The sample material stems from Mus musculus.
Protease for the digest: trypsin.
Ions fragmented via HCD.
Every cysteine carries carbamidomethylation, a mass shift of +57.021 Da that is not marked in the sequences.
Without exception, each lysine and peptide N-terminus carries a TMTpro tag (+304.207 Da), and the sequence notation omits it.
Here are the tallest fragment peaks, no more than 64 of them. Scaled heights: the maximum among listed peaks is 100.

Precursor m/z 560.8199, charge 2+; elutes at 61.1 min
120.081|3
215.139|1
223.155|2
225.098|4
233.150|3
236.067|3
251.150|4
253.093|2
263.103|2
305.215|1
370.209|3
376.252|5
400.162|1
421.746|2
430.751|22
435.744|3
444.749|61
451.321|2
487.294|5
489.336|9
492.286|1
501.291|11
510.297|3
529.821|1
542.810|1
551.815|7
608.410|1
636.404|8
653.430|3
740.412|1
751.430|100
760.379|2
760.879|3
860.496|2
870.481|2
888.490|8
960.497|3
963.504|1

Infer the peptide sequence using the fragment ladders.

With a charge of 2+, the precursor at m/z 560.8199 amounts to 1119.625 Da as a neutral molecule.

b series, read from the N-terminus, starting from a proton (1.007):
b1 376.252: +375.245 = A with the terminal +304.21
b2 489.336: +113.084 = L/I
b3 636.404: +147.068 = F
b4 751.430: +115.026 = D
b5 888.490: +137.060 = H
Interval from the last b ion to the full peptide (MH+ less H2O): 214.13 = tentatively L/I + T, order unknown

Result: ALFDH[214.13 Da], incomplete where a mass is shown. Each L may be isoleucine.

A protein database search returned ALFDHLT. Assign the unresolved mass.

Gap 214.13 -> LT (214.132)
Whole peptide: calculated 1119.625 Da, measured 1119.625.

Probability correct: 0.99
Peaks accounted for: 120.08 = immonium F | 215.14 = y_2-H2O | 223.16 = internal HL-CO | 225.10 = internal DH-CO | 233.15 = y_2 | 251.15 = internal HL | 253.09 = internal DH | 263.10 = internal FD | 305.22 = intact tag | 370.21 = y_3 | 376.25 = b_1 | 400.16 = internal FDH | 435.74 = b_5-H2O++ | 444.75 = b_5++ | 489.34 = b_2 | 492.29 = b_6-H2O++ | 501.29 = b_6++ | 551.82 = prec-H2O++ | 608.41 = a_3 | 636.40 = b_3 | 751.43 = b_4 | 860.50 = a_5 | 870.48 = b_5-H2O | 888.49 = b_5